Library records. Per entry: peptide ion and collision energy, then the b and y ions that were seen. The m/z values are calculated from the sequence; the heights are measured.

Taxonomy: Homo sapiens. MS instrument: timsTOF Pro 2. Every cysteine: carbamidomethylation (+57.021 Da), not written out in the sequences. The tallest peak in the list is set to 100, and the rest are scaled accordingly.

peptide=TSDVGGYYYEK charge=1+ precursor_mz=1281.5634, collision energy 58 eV
439.219|81 y3
602.282|63 y4
680.289|51 b7
765.345|52 y5
822.367|11 y6
843.352|68 b8
879.388|54 y7
978.457|46 y8
1006.415|100 b9
1135.458|48 b10
1180.516|54 y10

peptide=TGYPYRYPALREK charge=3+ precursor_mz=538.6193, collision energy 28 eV
322.140|32 b3
432.257|55 y3
545.341|70 y4
598.333|42 y9²⁺
616.378|39 y5
646.859|49 y10²⁺
756.902|100 y12²⁺
876.494|21 y7

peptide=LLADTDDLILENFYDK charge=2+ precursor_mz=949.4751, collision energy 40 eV
227.175|44 b2
298.213|44 b3
413.239|8 b4
425.203|65 y3
514.287|20 b5
572.271|48 y4
629.314|51 b6
686.314|34 y5
744.341|51 b7
815.357|9 y6
857.425|46 b8
928.441|100 y7
970.509|58 b9
1041.525|8 y8
1083.593|17 b10
1154.609|9 y9
1269.636|10 y10
1326.679|44 b12
1384.663|8 y11
1485.711|8 y12
1636.810|41 b14
1671.775|8 y14